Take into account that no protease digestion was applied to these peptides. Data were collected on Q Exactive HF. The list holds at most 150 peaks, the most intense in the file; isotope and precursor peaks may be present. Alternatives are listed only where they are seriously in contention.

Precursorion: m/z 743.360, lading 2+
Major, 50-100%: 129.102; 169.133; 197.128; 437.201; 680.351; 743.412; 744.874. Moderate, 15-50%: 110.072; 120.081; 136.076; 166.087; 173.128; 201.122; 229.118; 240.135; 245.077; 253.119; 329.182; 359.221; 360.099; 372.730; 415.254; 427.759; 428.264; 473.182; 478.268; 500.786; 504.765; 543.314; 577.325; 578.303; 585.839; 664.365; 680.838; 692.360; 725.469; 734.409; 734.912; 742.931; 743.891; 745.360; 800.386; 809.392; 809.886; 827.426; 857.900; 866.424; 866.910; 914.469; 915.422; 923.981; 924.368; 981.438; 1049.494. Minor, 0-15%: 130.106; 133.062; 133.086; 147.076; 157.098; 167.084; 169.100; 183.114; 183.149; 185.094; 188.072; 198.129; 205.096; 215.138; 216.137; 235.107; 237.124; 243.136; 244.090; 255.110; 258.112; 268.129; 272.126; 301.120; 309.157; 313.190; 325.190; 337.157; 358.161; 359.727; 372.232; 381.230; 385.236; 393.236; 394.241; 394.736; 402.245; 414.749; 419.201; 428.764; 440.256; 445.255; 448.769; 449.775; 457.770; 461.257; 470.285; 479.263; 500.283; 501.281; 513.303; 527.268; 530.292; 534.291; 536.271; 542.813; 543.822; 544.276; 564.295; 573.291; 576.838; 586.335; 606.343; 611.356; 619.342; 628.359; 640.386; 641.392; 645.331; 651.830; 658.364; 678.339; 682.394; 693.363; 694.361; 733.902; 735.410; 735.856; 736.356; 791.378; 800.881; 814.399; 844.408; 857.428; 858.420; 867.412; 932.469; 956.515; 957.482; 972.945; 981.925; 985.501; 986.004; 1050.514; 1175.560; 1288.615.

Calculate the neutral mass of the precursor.
1484.705 Da. Working: subtract the proton mass 1.00728 from the m/z, then multiply by 2.

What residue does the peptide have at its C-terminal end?
Residue: phenylalanine (F).

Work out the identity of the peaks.
166.087 is y1 +F, 253.119 is y2 +S, 437.201 is y4 +PS, 536.271 is y5 +V, 664.365 is y6 +K, 827.426 is y7 +Y, 914.469 is y8 +S, 229.118 is b2 +LD, 358.161 is b3 +E, 473.182 is b4 +D, 1049.494 is b9, 235.107 is y2-H2O, 201.122 is a2, 120.081 is imm(F), 136.076 is imm(Y)

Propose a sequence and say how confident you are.
* LDEDVSYKVPSSF [99%]

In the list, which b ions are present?
b2, b3, b4 and b9.

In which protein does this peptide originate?
Cas scaffolding protein family member 4 (CASS4, Q9NQ75), residues 323 to 335.